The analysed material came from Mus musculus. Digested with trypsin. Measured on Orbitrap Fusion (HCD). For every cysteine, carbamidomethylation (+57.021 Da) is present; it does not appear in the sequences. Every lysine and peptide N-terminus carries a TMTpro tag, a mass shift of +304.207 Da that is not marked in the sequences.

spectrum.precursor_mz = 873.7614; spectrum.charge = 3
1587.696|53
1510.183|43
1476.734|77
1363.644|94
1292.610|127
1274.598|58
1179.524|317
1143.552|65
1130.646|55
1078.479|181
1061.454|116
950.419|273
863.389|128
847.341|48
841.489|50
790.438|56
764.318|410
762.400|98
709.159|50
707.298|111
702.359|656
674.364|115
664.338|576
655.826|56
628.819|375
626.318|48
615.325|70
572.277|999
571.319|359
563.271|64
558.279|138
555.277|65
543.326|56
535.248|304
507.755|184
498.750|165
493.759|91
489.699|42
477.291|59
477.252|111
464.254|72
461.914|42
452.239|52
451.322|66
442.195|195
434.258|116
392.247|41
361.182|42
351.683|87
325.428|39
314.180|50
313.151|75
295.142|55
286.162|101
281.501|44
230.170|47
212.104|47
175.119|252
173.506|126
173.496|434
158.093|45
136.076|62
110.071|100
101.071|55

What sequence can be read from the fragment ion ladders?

For the precursor at m/z 873.7614 in charge state 3+, the neutral mass is 2618.262 Da.

The y ladder begins at 19.018 (water plus a proton) and is read from the C-terminus:
y1 175.119: +156.101 = R
y(n) 361.182: +186.063 = maybe W, or A + D, or E + G; order not shown
y(n) 535.248: +174.066 = a mass that would fit S + S
y(n) 707.298: +172.050 = maybe D + G; order not shown
y(n) 764.318: +57.020 = G
y(n) 863.389: +99.071 = V
y(n) 950.419: +87.030 = S
y(n) 1078.479: +128.060 = Q
y(n) 1179.524: +101.045 = T
y(n) 1292.610: +113.086 = L/I
y(n) 1363.644: +71.034 = A
y(n) 1476.734: +113.090 = L/I
Subtracting the last y ion from MH+: 1142.54 = a stretch that the mass alone does not identify

b fragments, read from the N-terminus, starting with one proton (1.007):
b1 434.258: +433.251 = E with the terminal +304.21
b2 571.319: +137.061 = H
b3 702.359: +131.040 = M
b(n) 1143.552: +441.193 = a stretch that the mass alone does not identify

So far the sequence reads EHM[gap 441.193]LALTQSVG[gap 172.050][gap 174.066][gap 186.063]R, with masses in place of the unread parts. Read L as L or I.

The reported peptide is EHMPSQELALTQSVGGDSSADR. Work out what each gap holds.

441.193 = PSQE (calculated 441.186)
172.050 = GD (calculated 172.048)
174.066 = SS (calculated 174.064)
186.063 = AD (calculated 186.064)
Peptide mass: 2618.257 Da (calculated).

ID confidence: secure
Matched peaks:
* 101.071 = immonium Q
* 110.071 = immonium H
* 158.093 = y(1)-NH3
* 175.119 = y(1)
* 286.162 = b(2) 2+
* 295.142 = int. PSQ-H2O
* 313.151 = int. PSQ
* 351.683 = b(3) 2+
* 361.182 = y(3)
* 434.258 = b(1)
* 442.195 = int. PSQE
* 498.750 = b(6)-H2O 2+
* 507.755 = b(6) 2+
* 535.248 = y(5)
* 543.326 = a(2)
* 555.277 = int. PSQEL
* 563.271 = b(7)-H2O 2+
* 571.319 = b(2)
* 572.277 = b(7) 2+
* 626.318 = int. PSQELA
* 628.819 = b(8) 2+
* 655.826 = b(9)-NH3 2+
* 664.338 = b(9) 2+
* 674.364 = a(3)
* 702.359 = b(3)
* 707.298 = y(7)
* 762.400 = b(11)-H2O 2+
* 764.318 = y(8)
* 863.389 = y(9)
* 950.419 = y(10)
* 1061.454 = y(11)-NH3
* 1078.479 = y(11)
* 1143.552 = b(7)
* 1179.524 = y(12)
* 1274.598 = y(13)-H2O
* 1292.610 = y(13)
* 1363.644 = y(14)
* 1476.734 = y(15)